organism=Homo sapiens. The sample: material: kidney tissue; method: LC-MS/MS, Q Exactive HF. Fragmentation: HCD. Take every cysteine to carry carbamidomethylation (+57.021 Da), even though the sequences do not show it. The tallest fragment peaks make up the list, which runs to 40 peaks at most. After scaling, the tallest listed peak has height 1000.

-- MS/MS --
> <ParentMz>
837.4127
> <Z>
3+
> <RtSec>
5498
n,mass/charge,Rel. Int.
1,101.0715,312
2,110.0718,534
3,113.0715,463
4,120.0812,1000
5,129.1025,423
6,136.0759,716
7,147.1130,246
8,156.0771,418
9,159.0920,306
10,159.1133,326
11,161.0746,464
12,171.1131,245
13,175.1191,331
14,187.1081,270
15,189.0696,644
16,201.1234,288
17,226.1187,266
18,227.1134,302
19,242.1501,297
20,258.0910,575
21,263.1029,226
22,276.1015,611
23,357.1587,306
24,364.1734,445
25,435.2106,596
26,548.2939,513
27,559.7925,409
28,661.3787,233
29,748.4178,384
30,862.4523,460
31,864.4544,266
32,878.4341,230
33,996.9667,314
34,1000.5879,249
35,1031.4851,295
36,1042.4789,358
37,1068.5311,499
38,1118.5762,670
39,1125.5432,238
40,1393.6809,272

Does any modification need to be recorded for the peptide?
No, none.

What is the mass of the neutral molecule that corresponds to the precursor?
Taking the proton mass 1.00728 off the m/z and then multiplying by 3 gives 2509.216 Da.

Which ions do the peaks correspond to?
y1 +H at 156.0771, y2 +A at 227.1134, y3 +H at 364.1734, y4 +A at 435.2106, y5 +I at 548.2939, y6 +L at 661.3787, y7 +S at 748.4178, y8 +N at 862.4523, y13 at 1393.6809, y20(2+) at 1068.5311, b2 +GM at 189.0696, b3 +S at 276.1015, b3-H2O at 258.0910, b4-H2O at 357.1587, a2 at 161.0746, internal SV-CO at 159.1133, internal SV at 187.1081, internal LS at 201.1234, H immonium at 110.0718

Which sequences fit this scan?
GMSVSDLADKLSTDDLNSLIAHAH (confidence 0.99)

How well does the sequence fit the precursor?
The error is +1.8 ppm relative to the theoretical m/z of 837.4112.

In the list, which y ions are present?
y1, y2, y3, y4, y5, y6, y7, y8, y13 and y20.

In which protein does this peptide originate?
MICOS complex subunit MIC60 (IMMT, Q16891), residues 386 to 409.

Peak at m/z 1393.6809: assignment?
The peak at m/z 1393.6809 belongs to y13, i.e. the last 13 residues (STDDLNSLIAHAH), charge 1+.